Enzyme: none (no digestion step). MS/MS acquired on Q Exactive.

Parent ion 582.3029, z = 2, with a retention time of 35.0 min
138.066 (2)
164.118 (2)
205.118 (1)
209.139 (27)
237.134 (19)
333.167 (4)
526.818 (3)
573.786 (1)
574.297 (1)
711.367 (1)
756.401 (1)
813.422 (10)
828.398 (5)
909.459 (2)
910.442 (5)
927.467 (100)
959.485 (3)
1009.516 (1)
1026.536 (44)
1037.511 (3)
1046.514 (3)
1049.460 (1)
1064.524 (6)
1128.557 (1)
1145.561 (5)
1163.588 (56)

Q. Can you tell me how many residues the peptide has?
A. Peptide length = 10 residues.

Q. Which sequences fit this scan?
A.
  HVNGFRFTSV (secure)

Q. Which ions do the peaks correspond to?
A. 205.118 (y2+), 209.139 (a2+), 237.134 (b2+), 333.167 (b3-H2O+), 573.786 (prec-NH3++), 711.367 (b6+), 756.401 (y6+), 813.422 (y7+), 909.459 (y8-H2O+), 910.442 (y8-NH3+), 927.467 (y8+), 959.485 (b8+), 1009.516 (y9-NH3+), 1026.536 (y9+), 1046.514 (b9+), 1163.588 (prec+)

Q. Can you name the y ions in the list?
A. y2, y6, y7, y8 and y9.